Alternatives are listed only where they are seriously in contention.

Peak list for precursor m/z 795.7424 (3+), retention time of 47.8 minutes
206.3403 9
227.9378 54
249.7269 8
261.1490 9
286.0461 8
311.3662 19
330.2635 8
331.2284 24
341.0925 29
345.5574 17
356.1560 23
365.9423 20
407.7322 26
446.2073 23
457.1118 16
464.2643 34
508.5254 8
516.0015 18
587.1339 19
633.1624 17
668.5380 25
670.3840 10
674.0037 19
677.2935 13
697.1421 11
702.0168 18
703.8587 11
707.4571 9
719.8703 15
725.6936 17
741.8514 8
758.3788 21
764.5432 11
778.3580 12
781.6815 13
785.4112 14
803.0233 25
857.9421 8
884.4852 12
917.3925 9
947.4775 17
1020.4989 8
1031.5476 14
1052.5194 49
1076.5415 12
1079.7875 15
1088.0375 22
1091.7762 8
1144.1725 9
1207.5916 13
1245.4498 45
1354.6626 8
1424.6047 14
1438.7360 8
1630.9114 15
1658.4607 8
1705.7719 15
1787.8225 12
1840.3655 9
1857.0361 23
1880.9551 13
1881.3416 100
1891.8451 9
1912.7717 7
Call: LPAPYEIYPYFFVDSHVISK (very strong)
Modified residues: none
Explained intensity: 21%
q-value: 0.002
Observed mass: 2384.205 Da
Order taken from the database: L1-P2, P4-E6, I7-Y8, P9-Y10, S15-I18, S19-K20
Explained peaks: 670.3840 y6 | 702.0168 y17+++ | 719.8703 y12++ | 725.6936 y18+++ | 785.4112 y7 | 857.9421 y14++ | 884.4852 y8 | 947.4775 b8 | 1031.5476 y9 | 1052.5194 y17++ | 1076.5415 b18++ | 1088.0375 y18++ | 1207.5916 b10 | 1354.6626 b11 | 1438.7360 y12

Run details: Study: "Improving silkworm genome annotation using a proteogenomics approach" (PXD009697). Sample origin: Bombyx mori. Proteins extracted, separated by SDS-PAGE, in-gel digested; peptides analysed by shotgun nanoflow LC-MS/MS on an Ettan MDLC system coupled to an LTQ-Orbitrap. Proteins were digested with trypsin. Spectrometer: LTQ Orbitrap.